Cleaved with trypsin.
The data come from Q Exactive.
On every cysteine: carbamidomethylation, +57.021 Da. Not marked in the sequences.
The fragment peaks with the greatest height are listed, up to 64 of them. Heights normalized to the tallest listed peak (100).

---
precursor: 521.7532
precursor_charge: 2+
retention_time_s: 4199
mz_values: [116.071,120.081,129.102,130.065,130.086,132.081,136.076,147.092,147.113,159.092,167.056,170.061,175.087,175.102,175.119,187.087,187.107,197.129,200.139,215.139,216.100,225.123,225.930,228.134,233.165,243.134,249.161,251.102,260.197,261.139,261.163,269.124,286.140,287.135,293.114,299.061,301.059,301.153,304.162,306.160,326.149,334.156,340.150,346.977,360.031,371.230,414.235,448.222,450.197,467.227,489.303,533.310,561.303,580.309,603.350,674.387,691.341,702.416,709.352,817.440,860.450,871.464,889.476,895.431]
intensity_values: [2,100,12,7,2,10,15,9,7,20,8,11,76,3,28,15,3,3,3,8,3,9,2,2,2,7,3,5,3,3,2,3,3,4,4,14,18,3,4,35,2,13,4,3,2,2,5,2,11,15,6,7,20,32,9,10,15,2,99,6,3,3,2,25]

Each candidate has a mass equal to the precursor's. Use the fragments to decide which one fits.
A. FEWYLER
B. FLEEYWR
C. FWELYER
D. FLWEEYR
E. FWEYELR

Choice C (FWELYER).

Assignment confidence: 99%
Matched peaks:
- imm(F), 120.081
- imm(Y), 136.076
- imm(W), 159.092
- y1, 175.119
- int EL-CO, 215.139
- int EL-H2O, 225.123
- int EL, 243.134
- y2-NH3, 287.135
- int YE, 293.114
- y2, 304.162
- a2, 306.160
- b2, 334.156
- y6^2+, 448.222
- y3-NH3, 450.197
- y3, 467.227
- y4, 580.309
- y5-H2O, 691.341
- y5, 709.352
- y6, 895.431